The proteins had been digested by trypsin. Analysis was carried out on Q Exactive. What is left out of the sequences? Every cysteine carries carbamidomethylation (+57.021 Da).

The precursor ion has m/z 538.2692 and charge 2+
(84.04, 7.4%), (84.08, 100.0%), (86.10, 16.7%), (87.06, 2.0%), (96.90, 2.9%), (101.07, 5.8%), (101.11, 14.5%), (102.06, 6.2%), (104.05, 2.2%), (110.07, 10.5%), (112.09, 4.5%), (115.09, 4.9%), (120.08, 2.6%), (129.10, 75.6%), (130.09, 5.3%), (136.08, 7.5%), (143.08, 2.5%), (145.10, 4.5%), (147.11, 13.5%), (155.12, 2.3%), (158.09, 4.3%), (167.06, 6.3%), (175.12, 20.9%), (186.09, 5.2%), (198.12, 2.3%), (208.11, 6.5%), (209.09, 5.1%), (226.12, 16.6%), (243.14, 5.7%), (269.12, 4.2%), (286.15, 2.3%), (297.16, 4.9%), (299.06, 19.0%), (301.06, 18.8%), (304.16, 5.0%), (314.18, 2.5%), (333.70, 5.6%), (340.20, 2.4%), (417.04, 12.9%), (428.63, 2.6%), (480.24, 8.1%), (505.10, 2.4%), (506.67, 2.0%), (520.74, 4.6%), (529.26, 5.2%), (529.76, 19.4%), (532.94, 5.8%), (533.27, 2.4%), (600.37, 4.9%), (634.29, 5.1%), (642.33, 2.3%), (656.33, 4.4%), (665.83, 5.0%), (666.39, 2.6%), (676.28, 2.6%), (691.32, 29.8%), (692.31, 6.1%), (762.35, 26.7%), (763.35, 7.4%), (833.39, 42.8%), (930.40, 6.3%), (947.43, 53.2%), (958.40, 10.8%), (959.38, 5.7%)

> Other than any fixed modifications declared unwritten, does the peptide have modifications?
Nope.

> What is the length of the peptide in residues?
Residue count: 10.

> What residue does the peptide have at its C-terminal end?
It is arginine (R).

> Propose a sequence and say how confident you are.
KNAAGSWGER, confident

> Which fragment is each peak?
immonium K-NH3 = 84.08, y9+ = 947.43, y8+ = 833.39, y6+ = 691.32, y7+ = 762.35, y1+ = 175.12, parent-NH3++ = 529.76, b2-NH3+ = 226.12, a1+ = 101.11, immonium E-H2O = 84.04, y9-NH3+ = 930.40, immonium E = 102.06, b2+ = 243.14, parent-H2O++ = 529.26, y5+ = 634.29, y2+ = 304.16, b3-NH3+ = 297.16, immonium R-NH3 = 112.09, y1-NH3+ = 158.09, b3+ = 314.18, y2-H2O+ = 286.15, immonium N = 87.06